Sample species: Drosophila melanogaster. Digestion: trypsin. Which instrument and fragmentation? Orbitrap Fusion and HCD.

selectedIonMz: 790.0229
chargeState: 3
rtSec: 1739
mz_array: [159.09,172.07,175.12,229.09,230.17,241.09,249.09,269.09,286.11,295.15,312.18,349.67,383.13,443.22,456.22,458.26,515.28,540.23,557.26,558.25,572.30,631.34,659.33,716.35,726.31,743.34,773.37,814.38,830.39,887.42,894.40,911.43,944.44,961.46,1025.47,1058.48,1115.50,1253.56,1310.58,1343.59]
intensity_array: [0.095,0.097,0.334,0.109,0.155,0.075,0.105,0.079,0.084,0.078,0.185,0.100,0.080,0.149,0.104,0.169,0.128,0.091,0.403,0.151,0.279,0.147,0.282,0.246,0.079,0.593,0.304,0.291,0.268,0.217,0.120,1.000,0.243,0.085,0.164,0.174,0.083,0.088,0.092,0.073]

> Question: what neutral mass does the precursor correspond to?
The value is 2367.047 Da, the product of (m/z − 1.00728) and 3.

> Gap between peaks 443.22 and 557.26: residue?
A gap of 114.04 fits asparagine (N), residue mass 114.04.

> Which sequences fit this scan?
[TMT6plex]-GGNGGSGGGGGNGGGNNPAWNMHR [high]

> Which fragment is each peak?
175.12 is y1 | 312.18 is y2 | 443.22 is y3 | 557.26 is y4 | 743.34 is y5 | 814.38 is y6 | 911.43 is y7 | 456.22 is y7 2+ | 1025.47 is y8 | 1253.56 is y11 | 1310.58 is y12 | 458.26 is b3 | 515.28 is b4 | 572.30 is b5 | 659.33 is b6 | 716.35 is b7 | 773.37 is b8 | 830.39 is b9 | 887.42 is b10 | 944.44 is b11 | 1058.48 is b12 | 1115.50 is b13 | 1343.59 is b16 | 295.15 is y2-NH3 | 540.23 is y4-NH3 | 726.31 is y5-NH3 | 894.40 is y7-NH3 | 631.34 is a6 | 172.07 is internal-GN | 229.09 is internal-NN | 286.11 is internal-GNN | 159.09 is immonium W | 230.17 is cleaved tag

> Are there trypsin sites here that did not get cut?
It has none.

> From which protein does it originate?
Trailer hitch, isoform H (tral, M9PF20), residues 339 to 362.